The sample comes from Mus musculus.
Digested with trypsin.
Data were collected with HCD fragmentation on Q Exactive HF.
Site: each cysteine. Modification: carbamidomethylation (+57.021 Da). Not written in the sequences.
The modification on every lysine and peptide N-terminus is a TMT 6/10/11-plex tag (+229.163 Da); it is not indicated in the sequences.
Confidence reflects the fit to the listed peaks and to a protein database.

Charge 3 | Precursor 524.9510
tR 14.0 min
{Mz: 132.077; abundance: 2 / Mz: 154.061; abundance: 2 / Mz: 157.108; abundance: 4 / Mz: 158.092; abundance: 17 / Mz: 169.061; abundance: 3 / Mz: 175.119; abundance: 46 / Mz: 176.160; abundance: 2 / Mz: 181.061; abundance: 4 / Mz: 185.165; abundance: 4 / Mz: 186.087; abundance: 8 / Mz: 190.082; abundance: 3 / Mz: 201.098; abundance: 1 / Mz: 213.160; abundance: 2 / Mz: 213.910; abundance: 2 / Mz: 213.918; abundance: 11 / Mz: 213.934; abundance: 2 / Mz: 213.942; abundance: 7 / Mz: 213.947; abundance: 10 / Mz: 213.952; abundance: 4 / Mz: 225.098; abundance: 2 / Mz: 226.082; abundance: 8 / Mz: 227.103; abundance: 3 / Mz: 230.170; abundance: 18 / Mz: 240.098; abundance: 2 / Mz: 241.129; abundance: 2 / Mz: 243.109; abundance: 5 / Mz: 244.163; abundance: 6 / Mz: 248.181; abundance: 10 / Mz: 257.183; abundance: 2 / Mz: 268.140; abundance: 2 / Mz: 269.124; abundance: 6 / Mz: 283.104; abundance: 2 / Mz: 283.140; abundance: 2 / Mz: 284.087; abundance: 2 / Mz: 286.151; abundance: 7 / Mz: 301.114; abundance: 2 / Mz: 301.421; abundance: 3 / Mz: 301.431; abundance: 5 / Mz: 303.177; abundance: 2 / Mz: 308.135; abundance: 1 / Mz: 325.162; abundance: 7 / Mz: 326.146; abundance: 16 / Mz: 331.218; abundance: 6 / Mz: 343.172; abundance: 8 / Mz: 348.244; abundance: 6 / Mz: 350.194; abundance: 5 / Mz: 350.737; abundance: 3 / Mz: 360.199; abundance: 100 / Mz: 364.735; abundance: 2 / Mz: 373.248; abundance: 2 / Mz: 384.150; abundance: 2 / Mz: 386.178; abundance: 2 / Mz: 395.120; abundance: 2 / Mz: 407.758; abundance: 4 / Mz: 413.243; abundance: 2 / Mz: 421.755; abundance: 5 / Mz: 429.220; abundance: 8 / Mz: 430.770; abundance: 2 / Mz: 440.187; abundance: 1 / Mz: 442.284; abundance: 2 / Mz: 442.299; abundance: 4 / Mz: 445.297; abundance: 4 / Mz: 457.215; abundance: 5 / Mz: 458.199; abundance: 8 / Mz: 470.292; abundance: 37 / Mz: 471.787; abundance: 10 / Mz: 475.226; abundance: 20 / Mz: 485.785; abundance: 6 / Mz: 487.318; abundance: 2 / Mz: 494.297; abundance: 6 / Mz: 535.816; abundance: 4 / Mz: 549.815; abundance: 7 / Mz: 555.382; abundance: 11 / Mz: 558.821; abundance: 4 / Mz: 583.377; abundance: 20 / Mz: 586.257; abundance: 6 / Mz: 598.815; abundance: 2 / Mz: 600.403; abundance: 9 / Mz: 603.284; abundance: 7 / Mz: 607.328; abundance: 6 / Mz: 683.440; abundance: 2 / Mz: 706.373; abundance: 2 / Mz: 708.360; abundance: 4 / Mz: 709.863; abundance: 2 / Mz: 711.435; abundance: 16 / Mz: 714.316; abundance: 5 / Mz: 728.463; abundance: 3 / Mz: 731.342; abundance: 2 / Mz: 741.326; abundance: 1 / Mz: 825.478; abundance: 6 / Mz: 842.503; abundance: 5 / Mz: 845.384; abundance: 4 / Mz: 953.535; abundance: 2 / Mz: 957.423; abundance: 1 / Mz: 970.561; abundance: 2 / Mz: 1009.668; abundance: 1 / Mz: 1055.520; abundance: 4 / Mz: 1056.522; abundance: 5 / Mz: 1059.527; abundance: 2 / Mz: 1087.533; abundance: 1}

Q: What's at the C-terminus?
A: Residue: arginine (R).

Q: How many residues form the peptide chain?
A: Its length is 11 residues.

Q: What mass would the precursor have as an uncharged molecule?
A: The m/z less the proton mass (1.00728), all multiplied by 3, is 1571.831 Da.

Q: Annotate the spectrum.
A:
ion	m/z
y1	175.119
y2	303.177
y3	360.199
y4	475.226
y5	603.284
y6	731.342
y7	845.384
b1	331.218
b2	487.318
b2^2+	244.163
b3	600.403
b4	728.463
b4^2+	364.735
b5	842.503
b5^2+	421.755
b6	970.561
b6^2+	485.785
b7^2+	549.815
b8^2+	607.328
y1-H2O	157.108
y1-NH3	158.092
y2-NH3	286.151
y3-NH3	343.172
y4-H2O	457.215
y4-NH3	458.199
y5-NH3	586.257
y6-NH3	714.316
b2-NH3	470.292
b3-NH3	583.377
b4-NH3	711.435
b5-NH3	825.478
b5-NH3^2+	413.243
b6-NH3	953.535
b8-NH3^2+	598.815
int GQ	186.087
int QN	243.109
int QN[+0.9840]G	301.114
cleaved tag	230.170

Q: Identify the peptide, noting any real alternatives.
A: TRLQNQQN[+0.9840]GQR
Estimated confidence: 0.99

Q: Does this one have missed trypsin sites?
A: 1, located after R2.

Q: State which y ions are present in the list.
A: y1, y2, y3, y4, y5, y6 and y7.

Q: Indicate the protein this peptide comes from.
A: Mitochondrial glutamate carrier 1 (Slc25a22, Q9D6M3), residues 34 to 44.

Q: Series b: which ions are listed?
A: b1, b2, b3, b4, b5, b6, b7 and b8.